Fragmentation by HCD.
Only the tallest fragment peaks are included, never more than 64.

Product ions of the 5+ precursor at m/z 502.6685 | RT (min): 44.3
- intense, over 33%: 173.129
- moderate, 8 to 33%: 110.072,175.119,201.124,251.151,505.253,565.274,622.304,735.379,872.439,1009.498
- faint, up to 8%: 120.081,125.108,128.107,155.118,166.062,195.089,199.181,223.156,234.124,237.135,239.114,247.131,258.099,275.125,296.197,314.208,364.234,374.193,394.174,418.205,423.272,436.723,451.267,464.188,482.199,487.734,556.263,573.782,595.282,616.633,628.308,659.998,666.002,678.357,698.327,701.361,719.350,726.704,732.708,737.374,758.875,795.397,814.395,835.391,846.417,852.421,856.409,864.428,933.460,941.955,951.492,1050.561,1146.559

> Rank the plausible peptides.
SLLSLLHTQDGVVHHHGLFQDR
Posterior probability: 99%

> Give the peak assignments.
110.072,imm(H)
120.081,imm(F)
173.129,a2
175.119,y1
195.089,int HG
201.124,b2
223.156,int LH-CO
237.135,int VH
239.114,int HT
247.131,int HH-CO
251.151,int LH
275.125,int HH
296.197,b3-H2O
314.208,b3
364.234,int LLH
374.193,int VHH
418.205,y3
436.723,y7++
451.267,int SLLH
482.199,int HTQD
505.253,y8++
565.274,y4
573.782,y9++
628.308,y16+++
666.002,y17+++
678.357,y5
701.361,y12++
732.708,y19+++
735.379,y6
758.875,y13++
814.395,y14-NH3++
864.428,y15-H2O++
872.439,y7
941.955,y16++
1009.498,y8
1146.559,y9

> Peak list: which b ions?
b2 and b3.

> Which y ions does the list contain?
y1, y3, y4, y5, y6, y7, y8, y9, y12, y13, y16, y17 and y19.

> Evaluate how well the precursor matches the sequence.
The expected m/z is 502.6670, making the error +3.0 ppm.